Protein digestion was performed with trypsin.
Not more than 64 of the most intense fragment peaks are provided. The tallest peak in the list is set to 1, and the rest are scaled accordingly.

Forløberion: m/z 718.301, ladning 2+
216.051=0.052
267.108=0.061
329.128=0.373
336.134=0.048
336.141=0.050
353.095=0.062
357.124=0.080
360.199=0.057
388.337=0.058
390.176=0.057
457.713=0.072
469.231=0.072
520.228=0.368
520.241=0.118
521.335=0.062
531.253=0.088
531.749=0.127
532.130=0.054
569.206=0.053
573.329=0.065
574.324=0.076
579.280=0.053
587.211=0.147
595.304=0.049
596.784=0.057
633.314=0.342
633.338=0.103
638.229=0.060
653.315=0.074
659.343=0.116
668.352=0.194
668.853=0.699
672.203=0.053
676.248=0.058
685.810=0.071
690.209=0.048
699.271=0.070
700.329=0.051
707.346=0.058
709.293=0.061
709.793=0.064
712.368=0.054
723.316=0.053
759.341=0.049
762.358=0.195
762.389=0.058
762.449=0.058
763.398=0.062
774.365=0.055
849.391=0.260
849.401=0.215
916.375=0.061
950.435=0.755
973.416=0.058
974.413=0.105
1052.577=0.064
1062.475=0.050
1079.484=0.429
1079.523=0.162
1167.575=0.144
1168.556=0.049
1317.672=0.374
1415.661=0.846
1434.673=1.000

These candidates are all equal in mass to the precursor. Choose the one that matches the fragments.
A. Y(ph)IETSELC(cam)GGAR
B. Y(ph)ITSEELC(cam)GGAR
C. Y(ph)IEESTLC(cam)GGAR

Choice A (Y(ph)IETSELC(cam)GGAR).

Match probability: 0.99
Peak identities: 360.199: y4 | 520.228: y5 | 633.314: y6 | 762.358: y7 | 849.391: y8 | 950.435: y9 | 1079.484: y10 | 596.784: y11++ | 357.124: b2 | 587.211: b4 | 916.375: b7 | 569.206: b4-H2O | 329.128: a2 | 709.293: precursor-H2O++ | 709.793: precursor-NH3++